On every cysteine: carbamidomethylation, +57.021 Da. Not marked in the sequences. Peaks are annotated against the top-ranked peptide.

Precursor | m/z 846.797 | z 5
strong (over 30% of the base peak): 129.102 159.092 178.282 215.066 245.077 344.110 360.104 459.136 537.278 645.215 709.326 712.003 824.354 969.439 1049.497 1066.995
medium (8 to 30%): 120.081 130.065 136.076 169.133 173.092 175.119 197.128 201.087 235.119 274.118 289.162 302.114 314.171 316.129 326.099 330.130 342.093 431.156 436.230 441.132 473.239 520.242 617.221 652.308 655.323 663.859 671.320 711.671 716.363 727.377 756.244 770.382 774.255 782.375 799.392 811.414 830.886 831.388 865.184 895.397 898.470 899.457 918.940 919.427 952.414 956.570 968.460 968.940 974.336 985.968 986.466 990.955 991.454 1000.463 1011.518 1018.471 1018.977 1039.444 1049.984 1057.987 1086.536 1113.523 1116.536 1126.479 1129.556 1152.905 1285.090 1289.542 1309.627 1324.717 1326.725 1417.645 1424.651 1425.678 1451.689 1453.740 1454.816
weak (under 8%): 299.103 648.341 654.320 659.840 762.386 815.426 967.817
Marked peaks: 120.081 imm. F, 136.076 imm. Y, 159.092 imm. W, 175.119 y(1), 289.162 y(2), 314.171 int. AEI, 330.130 int. EAE, 342.093 int. DED-H2O, 360.104 int. DED, 431.156 int. EDW, 436.230 y(3), 473.239 int. PVFE, 520.242 y(4)-NH3, 537.278 y(4), 652.308 y(5), 671.320 int. PHVSSY, 709.326 y(6), 716.363 int. PVFEKD, 918.940 b(16)²⁺, 967.817 y(26)³⁺, 968.460 y(17)²⁺, 991.454 b(17)-H2O²⁺, 1000.463 b(17)²⁺, 1049.984 b(18)²⁺, 1057.987 y(19)-NH3²⁺
Shortlist:
  (+43.01)-GDEDWEAEILKPHVSSYVPVFEKDKYSSGANGDTFNR - 0.35
  anything else - 0.65

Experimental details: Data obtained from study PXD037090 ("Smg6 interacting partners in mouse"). The origin of the sample is Mus musculus. The sample: material: chromatoid body from testis; genotype: control (Smg6 floxed, Ngn3-Cre negative); extract: DDX4 immunoprecipitation (chromatoid body isolation). Cleavage enzyme: trypsin. Spectra from LTQ Orbitrap Elite, fragmentation method HCD.